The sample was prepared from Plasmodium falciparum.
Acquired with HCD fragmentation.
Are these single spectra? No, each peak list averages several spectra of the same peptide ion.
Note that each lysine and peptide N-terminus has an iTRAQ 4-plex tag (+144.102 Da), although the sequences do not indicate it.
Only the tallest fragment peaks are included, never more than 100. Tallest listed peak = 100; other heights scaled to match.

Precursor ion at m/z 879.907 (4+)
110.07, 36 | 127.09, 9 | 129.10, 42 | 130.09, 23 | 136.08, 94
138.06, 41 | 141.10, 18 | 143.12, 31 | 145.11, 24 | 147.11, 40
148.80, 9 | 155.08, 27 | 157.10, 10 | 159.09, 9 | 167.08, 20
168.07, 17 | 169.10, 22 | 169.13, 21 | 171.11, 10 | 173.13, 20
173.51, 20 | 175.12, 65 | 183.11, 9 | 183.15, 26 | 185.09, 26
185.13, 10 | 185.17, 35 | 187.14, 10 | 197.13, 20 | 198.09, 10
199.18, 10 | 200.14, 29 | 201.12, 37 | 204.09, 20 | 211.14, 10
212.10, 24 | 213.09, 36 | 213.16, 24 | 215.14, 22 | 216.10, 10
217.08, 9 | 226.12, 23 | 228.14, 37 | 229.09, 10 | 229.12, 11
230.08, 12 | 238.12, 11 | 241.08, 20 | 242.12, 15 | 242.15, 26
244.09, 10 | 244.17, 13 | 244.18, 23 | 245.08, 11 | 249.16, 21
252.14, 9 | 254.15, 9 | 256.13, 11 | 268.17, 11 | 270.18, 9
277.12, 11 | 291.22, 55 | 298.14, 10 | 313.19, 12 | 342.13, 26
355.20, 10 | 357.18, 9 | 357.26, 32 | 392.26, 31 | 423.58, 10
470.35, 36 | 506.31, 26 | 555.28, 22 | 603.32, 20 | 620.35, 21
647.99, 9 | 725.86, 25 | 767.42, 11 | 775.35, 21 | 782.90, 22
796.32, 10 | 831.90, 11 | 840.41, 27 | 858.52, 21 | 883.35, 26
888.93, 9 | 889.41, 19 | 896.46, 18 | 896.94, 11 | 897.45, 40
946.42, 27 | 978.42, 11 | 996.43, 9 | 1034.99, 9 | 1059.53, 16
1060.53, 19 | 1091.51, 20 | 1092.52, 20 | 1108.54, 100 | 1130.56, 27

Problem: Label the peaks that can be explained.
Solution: y1+ at 291.22 | y2+ at 392.26 | y3+ at 506.31 | y4+ at 620.35 | y5+ at 767.42 | y6+ at 896.46 | y8+ at 1108.54 | b1+ at 244.18 | b2+ at 357.26 | b3+ at 470.35 | y8-NH3+ at 1091.51 | b12-H3PO4++ at 725.86 | b15-H3PO4++ at 896.94 | b17-H3PO4++ at 1034.99 | int PDE at 342.13 | immonium H at 110.07 | whole tag at 145.11 | y8-NH3+ isotope at 1092.52

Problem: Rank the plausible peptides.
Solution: VILS(ph)ESNEHSNNLDNFEEIPDEFNNTK [0.85]; VILSES(ph)NEHSNNLDNFEEIPDEFNNTK [0.15]
Positional isomers that this scan does not fully resolve.

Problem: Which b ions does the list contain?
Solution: b1, b2 and b3.

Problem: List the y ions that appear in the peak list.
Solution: y1, y2, y3, y4, y5, y6 and y8.

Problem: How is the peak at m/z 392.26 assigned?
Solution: m/z 392.26 is identified as y2+, representing the last 2 residues (TK), charge 1+.